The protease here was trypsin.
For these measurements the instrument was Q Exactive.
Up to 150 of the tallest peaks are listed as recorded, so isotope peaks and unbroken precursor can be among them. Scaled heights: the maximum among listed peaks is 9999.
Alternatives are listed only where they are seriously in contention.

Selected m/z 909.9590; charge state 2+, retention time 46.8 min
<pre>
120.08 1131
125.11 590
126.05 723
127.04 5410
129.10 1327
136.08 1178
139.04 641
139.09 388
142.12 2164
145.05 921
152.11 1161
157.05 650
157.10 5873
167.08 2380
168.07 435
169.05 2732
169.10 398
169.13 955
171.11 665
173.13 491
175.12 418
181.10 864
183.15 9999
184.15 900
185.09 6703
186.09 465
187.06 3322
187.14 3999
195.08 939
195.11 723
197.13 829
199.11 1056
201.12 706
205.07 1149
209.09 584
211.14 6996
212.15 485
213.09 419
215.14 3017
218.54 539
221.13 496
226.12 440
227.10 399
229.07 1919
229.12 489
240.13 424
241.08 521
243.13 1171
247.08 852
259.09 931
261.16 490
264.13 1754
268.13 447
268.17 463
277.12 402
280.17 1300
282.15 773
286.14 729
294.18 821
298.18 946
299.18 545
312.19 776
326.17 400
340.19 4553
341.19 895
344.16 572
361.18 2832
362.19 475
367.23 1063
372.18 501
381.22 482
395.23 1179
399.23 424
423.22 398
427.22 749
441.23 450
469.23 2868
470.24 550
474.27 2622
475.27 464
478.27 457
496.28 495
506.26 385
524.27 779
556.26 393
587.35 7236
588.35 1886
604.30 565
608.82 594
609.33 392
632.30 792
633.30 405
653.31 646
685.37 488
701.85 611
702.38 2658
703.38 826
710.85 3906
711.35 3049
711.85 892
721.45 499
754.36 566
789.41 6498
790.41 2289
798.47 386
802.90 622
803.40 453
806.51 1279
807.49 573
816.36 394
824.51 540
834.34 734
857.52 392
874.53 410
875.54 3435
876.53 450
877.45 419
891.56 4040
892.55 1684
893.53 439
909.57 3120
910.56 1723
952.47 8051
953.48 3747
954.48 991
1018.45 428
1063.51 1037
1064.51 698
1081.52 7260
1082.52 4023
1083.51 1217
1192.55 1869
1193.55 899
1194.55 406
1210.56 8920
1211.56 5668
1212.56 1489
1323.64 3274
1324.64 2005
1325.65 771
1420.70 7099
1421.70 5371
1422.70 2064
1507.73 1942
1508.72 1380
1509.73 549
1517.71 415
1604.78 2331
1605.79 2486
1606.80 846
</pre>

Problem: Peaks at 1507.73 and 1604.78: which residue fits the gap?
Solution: It works out to 97.05, which fits proline (P) (residue mass 97.05).

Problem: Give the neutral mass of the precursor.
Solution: From (m/z − 1.00728) × 2 we get 1817.903 Da.

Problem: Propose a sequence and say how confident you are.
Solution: LTPSPLEEYSDILREG
Confidence: 99%
Other candidates: none

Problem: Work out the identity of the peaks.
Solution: 183.15 = int PL-CO, 1210.56 = y10, 952.47 = y8, 1081.52 = y9, 587.35 = y5, 1420.70 = y12, 211.14 = int PL, 185.09 = int PS, 789.41 = y7, 157.10 = int PS-CO, 1211.56 = y10 M+1, 1421.70 = y12 M+1, 340.19 = int PLE, 1082.52 = y9 M+1, 187.14 = a2, 710.85 = y12²⁺, 953.48 = y8 M+1, 1323.64 = y11, 711.35 = y12²⁺ M+1, 215.14 = b2, 469.23 = int PLEE, 361.18 = y3, 702.38 = y6, 474.27 = y4, 1605.79 = y14 M+1, 167.08 = int PS-H2O, 1604.78 = y14, 790.41 = y7 M+1, 1422.70 = y12 M+2, 1324.64 = y11 M+1, 1507.73 = y13, 588.35 = y5 M+1, 1192.55 = y10-H2O, 264.13 = int PSP-H2O, 1212.56 = y10 M+2, 1508.72 = y13 M+1, 280.17 = int SPL-H2O, 1083.51 = y9 M+2, 395.23 = int PSPL, 136.08 = Y immonium, 243.13 = int LE, 199.11 = int TP, 1063.51 = y9-H2O, 954.48 = y8 M+2, 298.18 = int SPL, 259.09 = int EE, 184.15 = int PL-CO M+1, 1193.55 = y10-H2O M+1, 341.19 = int PLE M+1, 711.85 = y12²⁺ M+2, 181.10 = int TP-H2O, 1606.80 = y14 M+2, 197.13 = b2-H2O, 703.38 = y6 M+1, 294.18 = b3-H2O, 632.30 = int PLEEY, 524.27 = int PSPLE, 312.19 = b3, 282.15 = int PSP, 1325.65 = y11 M+2, 427.22 = int SPLE, 286.14 = int TPS, 201.12 = int DI-CO, 1064.51 = y9-H2O M+1, 171.11 = int TP-CO, 653.31 = int PSPLEE, 802.90 = y14²⁺, 701.85 = y12-H2O²⁺, 344.16 = y3-NH3, 754.36 = y13²⁺, 470.24 = int PLEE M+1, 1509.73 = y13 M+2, 241.08 = int EE-H2O, 372.18 = int LEE, 496.28 = b5, 229.12 = int DI, 212.15 = int PL M+1, 381.22 = b4-H2O, 362.19 = y3 M+1, 475.27 = y4 M+1, 478.27 = b5-H2O, 803.40 = y14²⁺ M+1, 268.13 = int TPS-H2O, 399.23 = b4, 1194.55 = y10-H2O M+2, 633.30 = int PLEEY M+1

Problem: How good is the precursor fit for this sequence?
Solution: Error in ppm: -0.7 (calculated m/z 909.9596).

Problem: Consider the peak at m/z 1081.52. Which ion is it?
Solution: The peak at m/z 1081.52 belongs to y9, i.e. the last 9 residues (EYSDILREG), charge 1+.

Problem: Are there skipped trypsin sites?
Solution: Cleavage did not occur after R14; the total is 1.